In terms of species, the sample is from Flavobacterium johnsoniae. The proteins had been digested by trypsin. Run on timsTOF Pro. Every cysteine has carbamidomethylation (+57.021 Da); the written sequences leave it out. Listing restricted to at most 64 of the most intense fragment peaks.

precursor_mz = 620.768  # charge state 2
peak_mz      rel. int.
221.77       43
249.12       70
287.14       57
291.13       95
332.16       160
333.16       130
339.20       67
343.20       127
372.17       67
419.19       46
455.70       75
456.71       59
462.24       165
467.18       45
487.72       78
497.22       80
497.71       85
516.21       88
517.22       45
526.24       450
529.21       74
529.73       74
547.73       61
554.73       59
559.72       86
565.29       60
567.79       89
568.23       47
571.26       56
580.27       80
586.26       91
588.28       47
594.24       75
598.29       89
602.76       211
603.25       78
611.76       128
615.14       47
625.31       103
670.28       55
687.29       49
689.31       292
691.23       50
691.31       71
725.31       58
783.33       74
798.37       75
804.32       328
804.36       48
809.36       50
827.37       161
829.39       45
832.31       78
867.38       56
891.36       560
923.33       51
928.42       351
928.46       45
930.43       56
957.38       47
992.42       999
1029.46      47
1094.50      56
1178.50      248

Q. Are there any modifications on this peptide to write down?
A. Yes. On the peptide: oxidation on M8.

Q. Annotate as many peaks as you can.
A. [(526.24, "y4"), (689.31, "y5"), (804.32, "y6"), (891.36, "y7"), (992.42, "y8"), (249.12, "b2"), (462.24, "y4-CH4SO"), (625.31, "y5-CH4SO"), (827.37, "y7-CH4SO"), (1029.46, "y9-CH4SO"), (332.16, "b3-H2O"), (419.19, "b4-H2O"), (611.76, "p-H2O^2+"), (467.18, "int(TSDY)")]

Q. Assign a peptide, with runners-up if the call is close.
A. FTTSDYGM[+15.9949]FR, 0.99

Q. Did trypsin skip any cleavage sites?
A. Zero.

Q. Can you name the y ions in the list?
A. y4, y5, y6, y7 and y8.

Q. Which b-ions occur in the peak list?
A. b2.

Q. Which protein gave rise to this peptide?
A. TonB-dependent receptor (BKM63_07250, A0A1J7BVF0), residues 257 to 266 (shared; other genes: 1).